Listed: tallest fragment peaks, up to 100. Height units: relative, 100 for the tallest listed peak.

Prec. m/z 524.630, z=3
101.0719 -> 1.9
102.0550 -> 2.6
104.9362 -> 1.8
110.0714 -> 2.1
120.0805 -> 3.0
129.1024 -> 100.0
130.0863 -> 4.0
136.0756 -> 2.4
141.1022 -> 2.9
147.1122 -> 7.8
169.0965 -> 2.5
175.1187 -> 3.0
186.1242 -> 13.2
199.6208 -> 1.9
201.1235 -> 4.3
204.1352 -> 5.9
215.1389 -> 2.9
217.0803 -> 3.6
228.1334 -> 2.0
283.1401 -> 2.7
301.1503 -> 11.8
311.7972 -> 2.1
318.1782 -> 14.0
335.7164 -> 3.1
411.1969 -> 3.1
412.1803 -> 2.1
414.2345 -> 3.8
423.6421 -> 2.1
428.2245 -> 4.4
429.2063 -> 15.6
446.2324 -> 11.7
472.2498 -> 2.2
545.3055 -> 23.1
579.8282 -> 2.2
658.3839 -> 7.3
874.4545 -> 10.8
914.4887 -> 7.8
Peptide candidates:
  GKDIKGVSEIVQNGK [confident, 99%]
Theoretical neutral mass: 1570.8679 Da
Cleavages seen: 10 of 14
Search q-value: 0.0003
Neutral mass: 1570.868 Da
Order not fixed by the main ion series: G1-K2, K5-V7, S8-E9
Peak labels: Imm-Q 101.07, Imm-E 102.06, y(1)-H2O 129.10, y(1)-NH3 130.09, y(1) 147.11, b(2)-NH3 169.10, b(2) 186.12, y(2) 204.14, internal-SE 217.08, internal-VQ 228.13, b(3)-H2O 283.14, b(3) 301.15, y(3) 318.18, b(4) 414.23, y(4)-H2O 428.22, y(4)-NH3 429.21, y(4) 446.23, y(5) 545.31, y(11)(2+) 579.83, y(6) 658.38, y(8) 874.45, b(9) 914.49

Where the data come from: Origin (species): Homo sapiens. The sample: run type: fraction series; material: kidney cortex biopsy, pooled; fraction: gel slice 23. Protein cleavage by trypsin. Source instrument: Q Exactive HF.